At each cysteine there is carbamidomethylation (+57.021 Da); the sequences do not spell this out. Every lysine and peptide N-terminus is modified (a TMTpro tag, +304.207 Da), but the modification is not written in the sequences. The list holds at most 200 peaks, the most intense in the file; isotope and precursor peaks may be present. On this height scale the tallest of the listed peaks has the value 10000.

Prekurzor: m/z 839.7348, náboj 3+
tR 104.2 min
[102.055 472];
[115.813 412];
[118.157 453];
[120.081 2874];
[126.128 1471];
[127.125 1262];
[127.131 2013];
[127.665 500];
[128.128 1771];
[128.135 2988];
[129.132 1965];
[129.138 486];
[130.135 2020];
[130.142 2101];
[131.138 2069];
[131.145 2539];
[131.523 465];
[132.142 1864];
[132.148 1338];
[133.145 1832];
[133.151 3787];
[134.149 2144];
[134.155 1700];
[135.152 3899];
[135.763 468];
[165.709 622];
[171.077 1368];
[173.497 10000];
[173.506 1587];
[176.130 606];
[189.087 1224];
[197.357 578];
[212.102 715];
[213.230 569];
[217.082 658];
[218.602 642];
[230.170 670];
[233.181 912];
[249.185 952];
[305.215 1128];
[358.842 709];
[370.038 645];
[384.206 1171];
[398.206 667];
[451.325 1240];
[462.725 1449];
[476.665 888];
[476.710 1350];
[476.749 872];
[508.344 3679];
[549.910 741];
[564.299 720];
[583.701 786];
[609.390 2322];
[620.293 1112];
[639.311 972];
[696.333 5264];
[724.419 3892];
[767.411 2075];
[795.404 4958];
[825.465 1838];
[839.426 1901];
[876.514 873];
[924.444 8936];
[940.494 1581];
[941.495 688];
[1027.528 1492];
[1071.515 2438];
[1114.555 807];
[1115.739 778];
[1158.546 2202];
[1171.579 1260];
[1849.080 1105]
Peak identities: 102.06 -> imm. E | 120.08 -> imm. F | 126.13 -> tag reporter | 127.13 -> tag reporter | 127.13 -> tag reporter | 128.13 -> tag reporter | 128.14 -> tag reporter | 129.13 -> tag reporter | 129.14 -> tag reporter | 130.14 -> tag reporter | 130.14 -> tag reporter | 131.14 -> tag reporter | 131.15 -> tag reporter | 132.14 -> tag reporter | 132.15 -> tag reporter | 133.15 -> tag reporter | 133.15 -> tag reporter | 134.15 -> tag reporter | 134.16 -> tag reporter | 135.15 -> tag reporter | 171.08 -> ST-H2O internal | 189.09 -> ST internal | 217.08 -> N[Deamidated]T internal | 305.22 -> intact tag | 451.33 -> y1 | 508.34 -> y2 | 609.39 -> y3 | 639.31 -> b3 | 696.33 -> b4 | 724.42 -> y4 | 767.41 -> a5 | 795.40 -> b5 | 825.47 -> y5 | 924.44 -> b6 | 940.49 -> y6 | 941.50 -> y6 isotope | 1027.53 -> y7 | 1071.52 -> b7 | 1114.56 -> y8 | 1158.55 -> b8 | 1171.58 -> y9
Suggested sequence: SCSGVEFSTSGSSN[Deamidated]TDTGK (99%)
Elemental formula: C90[13C]14H167N23[15N]4O42S; Error: -0.3 ppm; Explained intensity: 72%; Backbone bonds with an ion: 15 of 18; Neutral mass: 2516.183 Da

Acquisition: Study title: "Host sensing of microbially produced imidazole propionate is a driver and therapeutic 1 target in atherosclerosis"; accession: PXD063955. The sample was obtained from Mus musculus. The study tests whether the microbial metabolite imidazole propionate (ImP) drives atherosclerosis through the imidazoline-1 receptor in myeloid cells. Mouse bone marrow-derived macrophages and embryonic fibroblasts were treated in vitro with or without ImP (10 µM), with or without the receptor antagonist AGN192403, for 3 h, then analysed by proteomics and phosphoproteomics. Proteolysis: trypsin. The spectra come from Orbitrap Fusion, and fragmentation was by HCD.